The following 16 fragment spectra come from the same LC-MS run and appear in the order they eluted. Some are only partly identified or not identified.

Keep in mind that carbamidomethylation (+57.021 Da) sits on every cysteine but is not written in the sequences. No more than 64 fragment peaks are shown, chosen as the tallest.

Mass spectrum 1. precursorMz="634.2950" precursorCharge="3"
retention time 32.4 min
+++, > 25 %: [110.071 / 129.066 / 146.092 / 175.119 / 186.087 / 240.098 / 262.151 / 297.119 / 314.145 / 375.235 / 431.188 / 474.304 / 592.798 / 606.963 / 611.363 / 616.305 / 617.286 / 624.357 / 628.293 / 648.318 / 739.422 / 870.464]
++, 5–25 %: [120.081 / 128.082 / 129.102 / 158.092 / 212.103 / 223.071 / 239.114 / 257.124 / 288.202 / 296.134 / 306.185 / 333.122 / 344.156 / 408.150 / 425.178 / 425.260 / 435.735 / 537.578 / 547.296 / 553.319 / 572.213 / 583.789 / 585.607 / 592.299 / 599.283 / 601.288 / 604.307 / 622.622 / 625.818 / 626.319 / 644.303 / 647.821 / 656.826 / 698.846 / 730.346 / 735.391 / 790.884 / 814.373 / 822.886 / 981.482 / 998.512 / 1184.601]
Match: QQGQM[Oxidation]QGQ[Deamidated]QMQHVISR
Confidence: fair, 75%
Other contenders: QQGQM[Oxidation]Q[Deamidated]GQQMQHVISR (speculative, 20%)
The peaks do not settle the modification site.
Peaks accounted for for the leading candidate: [(110.07, "immonium H"), (158.09, "y1-NH3"), (175.12, "y1"), (186.09, "internal QG"), (239.11, "b2-H2O"), (240.10, "b2-NH3"), (257.12, "b2"), (262.15, "y2"), (296.13, "b3-H2O"), (297.12, "b3-NH3"), (306.19, "y5 2+"), (314.15, "b3"), (333.12, "internal GQM[Oxidation]"), (375.24, "y3"), (425.18, "b4-NH3"), (435.74, "y7 2+"), (474.30, "y4"), (572.21, "b5-NH3"), (583.79, "y10-H2O 2+"), (592.80, "y10 2+"), (611.36, "y5"), (628.29, "prec-H2O 3+"), (647.82, "y11-H2O 2+"), (648.32, "y11-NH3 2+"), (656.83, "y11 2+"), (730.35, "y12 2+"), (739.42, "y6"), (790.88, "y14-CH4SO 2+"), (814.37, "y14-NH3 2+"), (822.89, "y14 2+"), (870.46, "y7"), (981.48, "y8-NH3"), (998.51, "y8")]

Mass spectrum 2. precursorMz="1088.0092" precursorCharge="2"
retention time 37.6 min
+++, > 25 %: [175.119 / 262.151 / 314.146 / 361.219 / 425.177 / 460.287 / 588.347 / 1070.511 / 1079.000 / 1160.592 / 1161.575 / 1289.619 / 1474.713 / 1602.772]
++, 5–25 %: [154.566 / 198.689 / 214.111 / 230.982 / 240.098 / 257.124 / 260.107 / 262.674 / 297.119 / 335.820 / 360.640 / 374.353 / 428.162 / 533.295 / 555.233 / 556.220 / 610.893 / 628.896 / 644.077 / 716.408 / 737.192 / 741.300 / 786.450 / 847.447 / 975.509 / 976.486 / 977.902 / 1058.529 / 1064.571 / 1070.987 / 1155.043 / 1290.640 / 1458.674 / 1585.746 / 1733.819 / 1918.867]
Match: QQGQMQGQQ[Deamidated]GQQMQQVVSR
Confidence: tentative, 45%
Other contenders: QQGQMQGQQGQ[Deamidated]QMQQVVSR (speculative, 35%); QQGQMQGQQGQQ[Deamidated]MQQVVSR (speculative, 15%)
The peaks do not settle the modification site.
Protein: Bifunctional inhibitor/plant lipid transfer protein/seed storage helical domain-containing protein (HID58_001665, A0ABQ8EK46); Location: 133-151
Peaks accounted for for the leading candidate: [(175.12, "y1"), (240.10, "b2-NH3"), (257.12, "b2"), (260.11, "internal QM"), (262.15, "y2"), (297.12, "b3-NH3"), (314.15, "b3"), (361.22, "y3"), (425.18, "b4-NH3"), (460.29, "y4"), (555.23, "b5-H2O"), (556.22, "b5-NH3"), (588.35, "y5"), (716.41, "y6"), (741.30, "b7-NH3"), (847.45, "y7"), (975.51, "y8"), (1079.00, "prec-H2O 2+"), (1160.59, "y10"), (1289.62, "y11"), (1474.71, "y13"), (1585.75, "y14-NH3"), (1602.77, "y14"), (1733.82, "y15"), (1918.87, "y17")]

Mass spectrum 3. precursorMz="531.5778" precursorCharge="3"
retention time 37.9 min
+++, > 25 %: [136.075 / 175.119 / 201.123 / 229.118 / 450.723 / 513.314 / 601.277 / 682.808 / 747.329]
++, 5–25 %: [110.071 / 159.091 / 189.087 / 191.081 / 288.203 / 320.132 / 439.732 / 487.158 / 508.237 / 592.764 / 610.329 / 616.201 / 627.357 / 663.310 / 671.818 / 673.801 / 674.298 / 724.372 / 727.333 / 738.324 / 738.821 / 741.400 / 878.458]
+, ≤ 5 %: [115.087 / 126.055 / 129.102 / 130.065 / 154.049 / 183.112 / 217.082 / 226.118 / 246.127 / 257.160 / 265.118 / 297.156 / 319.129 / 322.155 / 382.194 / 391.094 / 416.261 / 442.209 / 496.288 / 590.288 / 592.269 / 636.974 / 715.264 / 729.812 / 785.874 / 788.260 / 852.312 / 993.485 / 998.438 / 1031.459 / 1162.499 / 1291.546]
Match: VEYWDHNNPQIR with a sodium ion in place of a proton (+21.982 Da) (unlocalised)
Confidence: good, 90%
Peaks accounted for: [(110.07, "immonium H"), (136.08, "immonium Y"), (159.09, "immonium W"), (175.12, "y1"), (226.12, "internal PQ"), (257.16, "y4 2+"), (288.20, "y2"), (416.26, "y3"), (439.73, "y7 2+"), (496.29, "y4-NH3"), (513.31, "y4"), (590.29, "y9 2+"), (610.33, "y5-NH3"), (616.20, "internal E[Cation:Na]YWD"), (627.36, "y5"), (663.31, "y10-NH3 2+"), (671.82, "y10 2+"), (715.26, "b5"), (724.37, "y6-NH3"), (738.32, "y11-H2O 2+"), (738.82, "y11-NH3 2+"), (741.40, "y6"), (747.33, "y11 2+"), (878.46, "y7"), (993.49, "y8")]

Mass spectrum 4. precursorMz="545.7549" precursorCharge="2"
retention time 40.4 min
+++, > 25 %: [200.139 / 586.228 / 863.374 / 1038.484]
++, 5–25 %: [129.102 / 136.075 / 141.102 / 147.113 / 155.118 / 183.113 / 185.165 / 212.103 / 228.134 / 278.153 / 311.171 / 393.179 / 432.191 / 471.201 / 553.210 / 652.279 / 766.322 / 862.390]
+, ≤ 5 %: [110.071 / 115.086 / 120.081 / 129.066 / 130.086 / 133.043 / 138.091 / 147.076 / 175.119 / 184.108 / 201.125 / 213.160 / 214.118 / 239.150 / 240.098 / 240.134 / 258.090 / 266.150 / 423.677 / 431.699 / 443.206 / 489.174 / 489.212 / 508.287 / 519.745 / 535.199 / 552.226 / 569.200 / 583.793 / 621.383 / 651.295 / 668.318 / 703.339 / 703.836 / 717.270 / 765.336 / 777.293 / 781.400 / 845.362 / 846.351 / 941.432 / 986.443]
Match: NLPNVCN[Deamidated]MK
Confidence: firm, 99%
Intensity explained: 65%; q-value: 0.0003; Residues the ladder does not order: N1-L2
Peaks accounted for: [(129.10, "y1-H2O"), (130.09, "y1-NH3"), (133.04, "immonium C(cam)"), (147.11, "y1"), (184.11, "internal PN-CO"), (200.14, "a2"), (212.10, "internal PN"), (214.12, "internal NV"), (228.13, "b2"), (278.15, "y2"), (311.17, "internal PNV"), (393.18, "y3"), (423.68, "y7-NH3 2+"), (432.19, "y7 2+"), (471.20, "internal PNVC"), (489.17, "internal NVCN[Deamidated]"), (535.20, "y4-H2O"), (553.21, "y4"), (586.23, "internal PNVCN[Deamidated]"), (652.28, "y5"), (717.27, "internal PNVCN[Deamidated]M"), (766.32, "y6"), (846.35, "y7-NH3"), (863.37, "y7")]

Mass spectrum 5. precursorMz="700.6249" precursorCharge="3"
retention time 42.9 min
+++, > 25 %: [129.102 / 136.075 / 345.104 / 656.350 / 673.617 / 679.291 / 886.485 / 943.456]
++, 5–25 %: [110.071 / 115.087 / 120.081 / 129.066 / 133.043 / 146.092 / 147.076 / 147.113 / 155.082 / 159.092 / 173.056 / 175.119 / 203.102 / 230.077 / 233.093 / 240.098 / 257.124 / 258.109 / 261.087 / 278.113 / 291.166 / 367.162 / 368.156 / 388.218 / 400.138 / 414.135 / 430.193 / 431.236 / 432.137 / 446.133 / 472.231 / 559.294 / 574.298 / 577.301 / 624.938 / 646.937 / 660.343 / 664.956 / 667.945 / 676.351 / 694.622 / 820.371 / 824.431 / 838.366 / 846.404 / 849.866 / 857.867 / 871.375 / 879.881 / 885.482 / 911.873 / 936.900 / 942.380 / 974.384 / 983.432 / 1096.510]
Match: YNM[Oxidation]NANEILYCTQGQAR with a calcium ion in place of two protons (+37.947 Da); the site is not settled
Confidence: good, 90%
Peaks accounted for: [(133.04, "immonium C(cam)"), (136.08, "immonium Y"), (175.12, "y1"), (257.12, "internal GQA"), (261.09, "b2-NH3"), (278.11, "b2"), (431.24, "y4"), (559.29, "y5"), (660.34, "y6"), (679.29, "prec-CH4SO 3+"), (694.62, "prec-H2O 3+"), (820.37, "y7"), (838.37, "y14 2+"), (879.88, "y15-CH4SO 2+"), (911.87, "y15 2+"), (983.43, "y8"), (1096.51, "y9")]

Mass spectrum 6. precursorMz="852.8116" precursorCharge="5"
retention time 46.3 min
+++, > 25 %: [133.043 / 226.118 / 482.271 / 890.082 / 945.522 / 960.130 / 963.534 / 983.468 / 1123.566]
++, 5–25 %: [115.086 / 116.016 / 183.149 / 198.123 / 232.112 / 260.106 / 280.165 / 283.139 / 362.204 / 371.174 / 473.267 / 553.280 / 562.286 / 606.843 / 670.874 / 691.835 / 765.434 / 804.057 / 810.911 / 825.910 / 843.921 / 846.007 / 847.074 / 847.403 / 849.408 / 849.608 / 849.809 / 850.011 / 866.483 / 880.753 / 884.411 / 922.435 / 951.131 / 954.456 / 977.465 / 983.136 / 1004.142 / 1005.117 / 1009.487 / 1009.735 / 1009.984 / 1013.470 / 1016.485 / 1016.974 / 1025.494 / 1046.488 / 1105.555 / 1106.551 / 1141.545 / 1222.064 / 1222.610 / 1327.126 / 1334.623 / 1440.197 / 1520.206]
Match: PQGPQQRPPLLQQCCNELHQEEPLCVCPTLK[Hex]GASK
Confidence: good, 85%
Intensity explained: 71%; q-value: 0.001; Residues the ladder does not order: P1-Q2, P4-L11, Q13-E17, L18-H19, L30-K31, G32-K35
Peaks accounted for: [(133.04, "immonium C(cam)"), (198.12, "a2"), (226.12, "b2"), (232.11, "internal CV-CO"), (260.11, "internal CV"), (283.14, "b3"), (362.20, "y4"), (371.17, "internal PLC"), (473.27, "y8-H2O 2+"), (482.27, "y8 2+"), (553.28, "y9-H2O 2+"), (562.29, "y9 2+"), (606.84, "b11 2+"), (670.87, "b12 2+"), (691.84, "y11 2+"), (765.43, "y6"), (804.06, "b20 3+"), (847.07, "b21 3+"), (847.40, "b21 3+ 13C"), (849.41, "prec-NH3 5+"), (849.61, "prec-NH3 5+ 13C"), (849.81, "prec-NH3 5+ 13C2"), (850.01, "prec-NH3 5+ 13C3"), (866.48, "y7"), (890.08, "b22 3+"), (922.44, "b23 3+"), (945.52, "y8-H2O"), (960.13, "b24 3+"), (963.53, "y8"), (1013.47, "b25 3+"), (1016.49, "b17 2+"), (1046.49, "b26 3+"), (1105.56, "y9-H2O"), (1106.55, "y9-H2O 13C"), (1123.57, "y9"), (1141.55, "b19 2+"), (1334.62, "b22 2+")]

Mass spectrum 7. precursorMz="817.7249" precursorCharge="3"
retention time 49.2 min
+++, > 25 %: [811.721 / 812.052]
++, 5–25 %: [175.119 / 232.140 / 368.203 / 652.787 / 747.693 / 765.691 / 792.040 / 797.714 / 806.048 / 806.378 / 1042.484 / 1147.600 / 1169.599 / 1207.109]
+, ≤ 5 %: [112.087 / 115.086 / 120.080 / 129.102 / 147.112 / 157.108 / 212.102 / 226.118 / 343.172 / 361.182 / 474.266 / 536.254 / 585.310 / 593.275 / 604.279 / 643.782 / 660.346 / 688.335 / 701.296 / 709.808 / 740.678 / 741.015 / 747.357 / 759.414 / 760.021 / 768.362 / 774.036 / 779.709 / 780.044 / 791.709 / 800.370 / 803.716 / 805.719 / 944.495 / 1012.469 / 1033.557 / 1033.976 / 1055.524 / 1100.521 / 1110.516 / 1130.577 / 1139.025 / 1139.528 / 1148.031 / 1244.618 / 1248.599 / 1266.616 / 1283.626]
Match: unknown

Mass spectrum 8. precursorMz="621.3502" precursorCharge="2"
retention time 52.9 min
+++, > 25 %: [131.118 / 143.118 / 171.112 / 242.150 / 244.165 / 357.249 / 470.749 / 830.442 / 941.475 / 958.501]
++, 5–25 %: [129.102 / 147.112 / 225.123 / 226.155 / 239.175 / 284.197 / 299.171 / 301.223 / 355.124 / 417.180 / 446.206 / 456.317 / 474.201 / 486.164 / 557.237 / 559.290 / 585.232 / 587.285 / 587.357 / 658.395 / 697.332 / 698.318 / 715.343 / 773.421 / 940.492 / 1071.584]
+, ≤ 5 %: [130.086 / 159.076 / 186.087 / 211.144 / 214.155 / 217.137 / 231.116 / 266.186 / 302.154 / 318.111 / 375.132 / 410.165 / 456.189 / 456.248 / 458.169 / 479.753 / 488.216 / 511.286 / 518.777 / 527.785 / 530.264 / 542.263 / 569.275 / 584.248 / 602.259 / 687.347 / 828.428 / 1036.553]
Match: GILQGN[Deamidated]AMVLPK
Confidence: tentative, 50%
Other contenders: GIIQGN[Deamidated]AMVLPK (tentative, 50%)
Mass alone cannot separate the I and L versions.
Peaks accounted for for the leading candidate: [(129.10, "y1-H2O"), (130.09, "y1-NH3"), (143.12, "a2"), (147.11, "y1"), (171.11, "b2"), (186.09, "internal QG"), (211.14, "internal LP"), (214.16, "internal LQ-CO"), (226.16, "y2-H2O"), (231.12, "internal MV"), (242.15, "internal LQ"), (244.17, "y2"), (266.19, "b3-H2O"), (284.20, "b3"), (299.17, "internal LQG"), (302.15, "internal AMV"), (318.11, "internal N[Deamidated]AM"), (357.25, "y3"), (375.13, "internal GN[Deamidated]AM"), (417.18, "internal N[Deamidated]AMV"), (456.32, "y4"), (479.75, "y9 2+"), (527.79, "y10-NH3 2+"), (587.36, "y5"), (658.40, "y6"), (773.42, "y7"), (830.44, "y8"), (941.48, "y9-NH3"), (958.50, "y9"), (1071.58, "y10")]

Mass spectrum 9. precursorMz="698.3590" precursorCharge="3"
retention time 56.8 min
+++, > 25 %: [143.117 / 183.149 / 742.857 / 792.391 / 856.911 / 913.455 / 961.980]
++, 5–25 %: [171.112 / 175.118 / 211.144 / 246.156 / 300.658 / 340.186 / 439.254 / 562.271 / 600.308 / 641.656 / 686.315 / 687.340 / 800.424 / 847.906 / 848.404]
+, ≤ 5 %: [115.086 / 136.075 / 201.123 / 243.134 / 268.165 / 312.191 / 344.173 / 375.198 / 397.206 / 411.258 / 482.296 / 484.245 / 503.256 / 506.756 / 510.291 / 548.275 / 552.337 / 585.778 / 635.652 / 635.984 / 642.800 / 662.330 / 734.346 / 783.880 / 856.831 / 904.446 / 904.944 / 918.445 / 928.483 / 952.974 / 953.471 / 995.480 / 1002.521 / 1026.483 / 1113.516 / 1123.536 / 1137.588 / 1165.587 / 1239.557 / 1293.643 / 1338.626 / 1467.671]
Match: unknown

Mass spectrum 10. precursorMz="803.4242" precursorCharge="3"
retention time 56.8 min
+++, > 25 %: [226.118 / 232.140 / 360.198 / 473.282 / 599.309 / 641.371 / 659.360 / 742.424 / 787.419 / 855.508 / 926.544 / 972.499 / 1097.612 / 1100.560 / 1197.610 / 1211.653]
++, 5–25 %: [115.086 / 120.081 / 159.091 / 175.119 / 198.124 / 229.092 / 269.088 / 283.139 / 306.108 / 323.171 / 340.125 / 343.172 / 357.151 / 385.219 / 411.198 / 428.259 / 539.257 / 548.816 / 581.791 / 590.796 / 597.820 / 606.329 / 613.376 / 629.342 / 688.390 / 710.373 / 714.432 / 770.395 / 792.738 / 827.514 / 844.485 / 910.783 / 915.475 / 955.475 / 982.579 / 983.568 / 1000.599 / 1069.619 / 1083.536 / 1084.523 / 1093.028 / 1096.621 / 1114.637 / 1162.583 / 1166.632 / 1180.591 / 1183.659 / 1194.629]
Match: N[Deamidated]LRPFLLAGNNPQGQQWLQGR
Confidence: good, 90%
Intensity explained: 83%; Residues the ladder does not order: N1-R3, P4-F5
Peaks accounted for: [(120.08, "immonium F"), (159.09, "immonium W"), (175.12, "y1"), (198.12, "internal PQ-CO"), (226.12, "internal PQ"), (229.09, "internal NN"), (232.14, "y2"), (283.14, "internal PQG"), (343.17, "y3-NH3"), (357.15, "internal AGNN"), (360.20, "y3"), (385.22, "b3"), (411.20, "internal PQGQ"), (428.26, "b7 2+"), (473.28, "y4"), (539.26, "internal PQGQQ"), (590.80, "y10-NH3 2+"), (597.82, "b11-NH3 2+"), (599.31, "y10 2+"), (606.33, "b11 2+"), (629.34, "b5"), (659.36, "y5"), (710.37, "b13-NH3 2+"), (714.43, "a6"), (742.42, "b6"), (770.40, "y6-NH3"), (787.42, "y6"), (827.51, "a7"), (855.51, "b7"), (915.48, "y7"), (926.54, "b8"), (955.48, "y8-NH3"), (972.50, "y8"), (983.57, "b9"), (1069.62, "a10"), (1083.54, "y9-NH3"), (1097.61, "b10"), (1100.56, "y9"), (1180.59, "y10-NH3"), (1183.66, "a11"), (1194.63, "b11-NH3"), (1197.61, "y10"), (1211.65, "b11")]

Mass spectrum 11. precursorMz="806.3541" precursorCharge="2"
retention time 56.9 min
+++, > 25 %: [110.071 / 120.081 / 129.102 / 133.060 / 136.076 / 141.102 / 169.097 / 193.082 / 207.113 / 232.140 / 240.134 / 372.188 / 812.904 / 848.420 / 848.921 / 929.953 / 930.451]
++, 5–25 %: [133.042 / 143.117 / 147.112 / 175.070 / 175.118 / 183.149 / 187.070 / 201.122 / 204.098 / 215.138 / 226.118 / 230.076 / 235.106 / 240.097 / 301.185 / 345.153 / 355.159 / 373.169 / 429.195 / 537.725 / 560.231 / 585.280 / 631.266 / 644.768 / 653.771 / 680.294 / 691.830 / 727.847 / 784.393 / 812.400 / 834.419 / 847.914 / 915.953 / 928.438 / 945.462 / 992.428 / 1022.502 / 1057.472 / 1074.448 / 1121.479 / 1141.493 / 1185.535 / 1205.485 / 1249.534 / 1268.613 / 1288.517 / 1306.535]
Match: unidentified

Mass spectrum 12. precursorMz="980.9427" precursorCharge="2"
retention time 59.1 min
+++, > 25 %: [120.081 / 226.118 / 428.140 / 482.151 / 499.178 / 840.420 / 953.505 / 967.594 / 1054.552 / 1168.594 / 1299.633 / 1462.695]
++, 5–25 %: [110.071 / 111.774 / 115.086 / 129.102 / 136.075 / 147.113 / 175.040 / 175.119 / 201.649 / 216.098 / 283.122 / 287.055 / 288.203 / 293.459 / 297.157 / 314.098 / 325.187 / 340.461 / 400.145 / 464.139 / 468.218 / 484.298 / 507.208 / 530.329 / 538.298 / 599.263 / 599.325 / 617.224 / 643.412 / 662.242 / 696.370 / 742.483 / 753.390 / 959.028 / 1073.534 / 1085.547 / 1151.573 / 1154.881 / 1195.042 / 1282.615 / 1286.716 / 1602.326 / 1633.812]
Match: TNDN[Ammonia-loss]AYMNTLSGGTSYLR
Confidence: tentative, 50%
Other contenders: TN[Ammonia-loss]DNAYMNTLSGGTSYLR (speculative, 10%)
The peaks do not settle the modification site.
Peaks accounted for for the leading candidate: [(136.08, "immonium Y"), (175.12, "y1"), (216.10, "b2"), (288.20, "y2"), (314.10, "b3-NH3"), (400.15, "a4"), (428.14, "b4"), (482.15, "b5-NH3"), (499.18, "b5"), (538.30, "y4"), (662.24, "b6"), (696.37, "y6"), (753.39, "y7"), (840.42, "y8"), (953.51, "y9"), (1054.55, "y10"), (1151.57, "y11-NH3"), (1168.59, "y11"), (1282.62, "y12-NH3"), (1299.63, "y12"), (1462.70, "y13")]

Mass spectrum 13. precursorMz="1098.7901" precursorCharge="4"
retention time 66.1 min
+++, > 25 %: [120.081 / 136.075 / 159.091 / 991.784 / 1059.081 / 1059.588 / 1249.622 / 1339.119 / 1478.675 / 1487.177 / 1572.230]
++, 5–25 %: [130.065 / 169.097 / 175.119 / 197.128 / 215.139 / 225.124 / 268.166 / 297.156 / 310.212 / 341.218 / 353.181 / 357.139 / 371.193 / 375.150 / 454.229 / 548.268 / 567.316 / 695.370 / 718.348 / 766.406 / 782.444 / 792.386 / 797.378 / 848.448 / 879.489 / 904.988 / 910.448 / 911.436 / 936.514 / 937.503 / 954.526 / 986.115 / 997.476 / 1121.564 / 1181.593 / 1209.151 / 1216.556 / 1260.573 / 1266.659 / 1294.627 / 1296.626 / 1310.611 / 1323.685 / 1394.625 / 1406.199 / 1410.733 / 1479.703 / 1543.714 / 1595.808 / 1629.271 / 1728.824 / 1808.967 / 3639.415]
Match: TGDTIATHPGVAQWFYNDGN[Deamidated]QPLVIVSVLDLASHQNQLDR isolated at M+1
Confidence: tentative, 45%
Other contenders: TGDTIATHPGVAQWFYN[Deamidated]DGN[Deamidated]QPLVIVSVLDLASHQNQLDR (speculative, 25%); TGDTIATHPGVAQWFYN[Deamidated]DGNQ[Deamidated]PLVIVSVLDLASHQNQLDR (speculative, 10%)
Peaks accounted for for the leading candidate: [(120.08, "immonium F"), (136.08, "immonium Y"), (159.09, "immonium W"), (175.12, "y1"), (310.21, "internal PLV"), (357.14, "b4-H2O"), (375.15, "b4"), (454.23, "internal N[Deamidated]QPL"), (718.35, "b14 2+"), (797.38, "b8"), (910.45, "y7"), (997.48, "y8"), (1059.08, "y19 2+"), (1059.59, "y19 2+ 13C"), (1121.56, "b12"), (1181.59, "y10"), (1209.15, "y22 2+"), (1249.62, "b13"), (1266.66, "y23 2+"), (1296.63, "y11"), (1323.69, "y24 2+"), (1595.81, "y14"), (1728.82, "b16-NH3")]

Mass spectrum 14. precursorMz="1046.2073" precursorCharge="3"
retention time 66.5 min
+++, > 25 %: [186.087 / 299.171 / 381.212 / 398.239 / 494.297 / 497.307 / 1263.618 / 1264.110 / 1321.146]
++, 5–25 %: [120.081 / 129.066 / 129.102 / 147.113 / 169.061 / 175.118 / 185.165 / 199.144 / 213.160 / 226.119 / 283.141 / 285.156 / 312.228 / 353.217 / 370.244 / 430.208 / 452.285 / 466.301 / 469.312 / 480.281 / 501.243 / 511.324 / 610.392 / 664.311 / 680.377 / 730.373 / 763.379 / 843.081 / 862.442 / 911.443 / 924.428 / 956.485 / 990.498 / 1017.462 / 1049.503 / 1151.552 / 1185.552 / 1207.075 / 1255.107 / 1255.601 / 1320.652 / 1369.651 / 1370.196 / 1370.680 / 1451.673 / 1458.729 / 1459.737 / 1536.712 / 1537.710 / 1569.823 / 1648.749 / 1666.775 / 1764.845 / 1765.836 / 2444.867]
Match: GQLVVIPQGFAYVVQSHQNN[Deamidated]FEWISFK
Confidence: tentative, 60%
Other contenders: GQLVVIPQGFAYVVQSHQN[Deamidated]NFEWISFK (tentative, 40%)
The peaks do not settle the modification site.
Peaks accounted for for the leading candidate: [(120.08, "immonium F"), (129.10, "y1-H2O"), (147.11, "y1"), (169.06, "b2-NH3"), (185.17, "internal LV-CO"), (186.09, "b2"), (199.14, "internal VV"), (213.16, "internal LV"), (226.12, "internal PQ"), (283.14, "internal PQG"), (299.17, "b3"), (312.23, "internal LVV"), (370.24, "a4"), (381.21, "y3"), (398.24, "b4"), (430.21, "internal PQGF"), (469.31, "a5"), (480.28, "b5-NH3"), (494.30, "y4"), (497.31, "b5"), (501.24, "internal PQGFA"), (610.39, "b6"), (664.31, "internal PQGFAY"), (680.38, "y5"), (956.49, "y7"), (1049.50, "y17 2+"), (1151.55, "y19 2+"), (1185.55, "y9"), (1207.08, "y20-NH3 2+"), (1255.11, "y21-H2O 2+"), (1255.60, "y21-NH3 2+"), (1264.11, "y21 2+"), (1320.65, "y22 2+"), (1321.15, "y22 2+ 13C"), (1537.71, "y12"), (1648.75, "y13-NH3"), (1764.85, "y14"), (1765.84, "y14 13C")]

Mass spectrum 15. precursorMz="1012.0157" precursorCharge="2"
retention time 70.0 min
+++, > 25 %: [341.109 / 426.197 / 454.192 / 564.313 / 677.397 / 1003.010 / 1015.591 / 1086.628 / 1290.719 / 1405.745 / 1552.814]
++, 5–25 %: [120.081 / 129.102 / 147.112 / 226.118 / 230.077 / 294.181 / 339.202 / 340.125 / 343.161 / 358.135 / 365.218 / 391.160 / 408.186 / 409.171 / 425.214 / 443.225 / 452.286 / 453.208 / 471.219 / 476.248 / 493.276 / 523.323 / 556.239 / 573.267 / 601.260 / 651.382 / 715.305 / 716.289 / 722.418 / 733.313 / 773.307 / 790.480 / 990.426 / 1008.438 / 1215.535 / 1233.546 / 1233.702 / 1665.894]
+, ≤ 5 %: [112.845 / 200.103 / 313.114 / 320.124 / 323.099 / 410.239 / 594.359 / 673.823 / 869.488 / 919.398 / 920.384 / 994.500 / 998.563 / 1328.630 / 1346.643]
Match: QN[Deamidated]NIFN[Deamidated]GFAPQILAQAFK
Confidence: fair, 80%
Other contenders: QNN[Deamidated]IFN[Deamidated]GFAPQILAQAFK (speculative, 15%)
The peaks do not settle the modification site.
Peaks accounted for for the leading candidate: [(120.08, "immonium F"), (129.10, "y1-H2O"), (147.11, "y1"), (200.10, "internal AQ"), (226.12, "internal PQ"), (230.08, "internal N[Deamidated]N"), (294.18, "y2"), (320.12, "internal FN[Deamidated]G"), (339.20, "internal PQI"), (340.13, "b3-H2O"), (341.11, "b3-NH3"), (343.16, "internal N[Deamidated]NI"), (358.14, "b3"), (365.22, "y3"), (391.16, "internal N[Deamidated]GFA"), (410.24, "internal APQI"), (443.23, "a4"), (452.29, "internal PQIL"), (453.21, "b4-H2O"), (454.19, "b4-NH3"), (471.22, "b4"), (476.25, "y4-NH3"), (493.28, "y4"), (523.32, "internal PQILA"), (564.31, "y5"), (601.26, "b5-NH3"), (651.38, "internal PQILAQ"), (677.40, "y6"), (715.31, "b6-H2O"), (716.29, "b6-NH3"), (733.31, "b6"), (773.31, "b7-NH3"), (790.48, "y7"), (919.40, "b8-H2O"), (920.38, "b8-NH3"), (990.43, "b9-H2O"), (998.56, "y9-NH3"), (1003.01, "prec-H2O 2+"), (1008.44, "b9"), (1015.59, "y9"), (1086.63, "y10"), (1215.54, "b11-H2O"), (1233.55, "b11"), (1233.70, "y11"), (1290.72, "y12"), (1328.63, "b12-H2O"), (1346.64, "b12"), (1405.75, "y13"), (1552.81, "y14"), (1665.89, "y15")]

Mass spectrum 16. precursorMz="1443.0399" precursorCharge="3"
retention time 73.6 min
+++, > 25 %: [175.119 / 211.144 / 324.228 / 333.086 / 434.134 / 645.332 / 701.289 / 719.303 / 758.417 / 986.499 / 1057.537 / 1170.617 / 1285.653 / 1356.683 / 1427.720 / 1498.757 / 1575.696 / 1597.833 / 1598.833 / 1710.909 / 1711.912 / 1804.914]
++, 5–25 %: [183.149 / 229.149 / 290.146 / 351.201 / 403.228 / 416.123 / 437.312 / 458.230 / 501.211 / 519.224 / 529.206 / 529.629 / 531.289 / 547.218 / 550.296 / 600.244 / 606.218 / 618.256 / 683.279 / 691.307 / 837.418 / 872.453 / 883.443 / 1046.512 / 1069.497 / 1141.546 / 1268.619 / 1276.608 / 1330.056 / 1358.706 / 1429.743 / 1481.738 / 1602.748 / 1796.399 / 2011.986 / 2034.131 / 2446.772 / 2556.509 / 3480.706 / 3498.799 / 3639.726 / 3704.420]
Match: CGDTIATPPGVAQWFYNN[Deamidated]GNEPLILVAAADIANNLNQLDR
Confidence: tentative, 60%
Other contenders: CGDTIATPPGVAQWFYN[Deamidated]NGNEPLILVAAADIANNLNQLDR (speculative, 10%); CGDTIATPPGVAQWFYNNGN[Deamidated]EPLILVAAADIANNLNQLDR (speculative, 10%); CGDTIATPPGVAQ[Deamidated]WFYNNGNEPLILVAAADIANNLNQLDR (speculative, 10%)
Peaks accounted for for the leading candidate: [(175.12, "y1"), (183.15, "internal PL-CO"), (211.14, "internal PL"), (290.15, "y2"), (324.23, "internal PLI"), (333.09, "b3"), (351.20, "internal PPGV"), (403.23, "y3"), (416.12, "b4-H2O"), (434.13, "b4"), (437.31, "internal PLIL"), (519.22, "a5"), (529.21, "b5-H2O"), (531.29, "y4"), (547.22, "b5"), (550.30, "internal PPGVAQ"), (600.24, "b6-H2O"), (618.26, "b6"), (645.33, "y5"), (691.31, "a7"), (701.29, "b7-H2O"), (719.30, "b7"), (758.42, "y6"), (872.45, "y7"), (986.50, "y8"), (1057.54, "y9"), (1069.50, "b11"), (1170.62, "y10"), (1285.65, "y11"), (1356.68, "y12"), (1427.72, "y13"), (1481.74, "y14-NH3"), (1498.76, "y14"), (1597.83, "y15"), (1598.83, "y15 13C"), (1710.91, "y16"), (1711.91, "y16 13C"), (1796.40, "y33-NH3 2+"), (1804.91, "y33 2+"), (2034.13, "y19")]

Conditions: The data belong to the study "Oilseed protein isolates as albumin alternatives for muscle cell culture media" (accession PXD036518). The sample: organism: Brassica napus; material: rapeseed protein isolate; extract: alkaline extraction, acid precipitation, soluble at pH 7.2, ultrafiltration 3 kDa. Digestion enzyme: trypsin. Tandem mass spectra were obtained on Orbitrap Exploris 480 by means of HCD fragmentation.